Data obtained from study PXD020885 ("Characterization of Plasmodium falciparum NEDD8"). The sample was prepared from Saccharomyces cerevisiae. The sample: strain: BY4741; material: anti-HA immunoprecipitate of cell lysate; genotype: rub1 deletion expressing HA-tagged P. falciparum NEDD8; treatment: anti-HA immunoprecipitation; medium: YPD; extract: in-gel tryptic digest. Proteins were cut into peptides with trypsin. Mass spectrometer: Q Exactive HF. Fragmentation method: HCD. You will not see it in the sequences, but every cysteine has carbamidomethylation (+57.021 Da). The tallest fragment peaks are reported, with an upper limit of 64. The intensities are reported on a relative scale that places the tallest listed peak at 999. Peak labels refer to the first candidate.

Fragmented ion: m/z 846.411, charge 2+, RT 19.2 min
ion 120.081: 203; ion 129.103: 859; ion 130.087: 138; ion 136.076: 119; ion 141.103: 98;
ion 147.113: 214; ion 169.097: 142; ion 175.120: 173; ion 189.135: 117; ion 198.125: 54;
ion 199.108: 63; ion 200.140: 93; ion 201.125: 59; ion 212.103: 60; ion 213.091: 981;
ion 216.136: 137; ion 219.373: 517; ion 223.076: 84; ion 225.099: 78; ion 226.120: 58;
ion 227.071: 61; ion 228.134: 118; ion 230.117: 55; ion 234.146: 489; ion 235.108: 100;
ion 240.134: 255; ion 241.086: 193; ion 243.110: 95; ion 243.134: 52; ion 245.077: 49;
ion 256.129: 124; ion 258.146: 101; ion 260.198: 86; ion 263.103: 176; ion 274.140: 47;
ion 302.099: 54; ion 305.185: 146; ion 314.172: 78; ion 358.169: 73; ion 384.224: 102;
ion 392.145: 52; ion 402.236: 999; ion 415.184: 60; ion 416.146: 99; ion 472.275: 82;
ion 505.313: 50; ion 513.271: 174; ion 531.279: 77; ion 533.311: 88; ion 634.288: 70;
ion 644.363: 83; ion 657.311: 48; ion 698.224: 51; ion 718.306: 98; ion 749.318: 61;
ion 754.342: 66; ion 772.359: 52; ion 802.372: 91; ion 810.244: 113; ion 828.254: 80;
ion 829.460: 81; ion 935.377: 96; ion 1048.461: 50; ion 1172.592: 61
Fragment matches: 120.081 imm F; 129.103 y1-H2O; 130.087 y1-NH3; 147.113 y1; 216.136 y2-H2O; 234.146 y2; 235.108 a2; 256.129 internal PAS; 263.103 b2; 302.099 internal DGE; 305.185 y3; 384.224 y4-H2O; 392.145 b3; 402.236 y4; 415.184 internal DGEI; 513.271 y5-H2O; 531.279 y5; 634.288 b5; 644.363 y6; 749.318 b6; 935.377 b8; 1048.461 b9; 1172.592 y11
Peptide: FDEKNDGEILEPASK
Confidence: 0.99
Also possible: none
Monoisotopic mass: 1690.8050 Da | Explained intensity: 48% | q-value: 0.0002 | Protein: Probable electron transfer flavoprotein-ubiquinone oxidoreductase, mitochondrial (CIR2, Q08822) | Protein positions: 498-512 | Protein's organism: Saccharomyces cerevisiae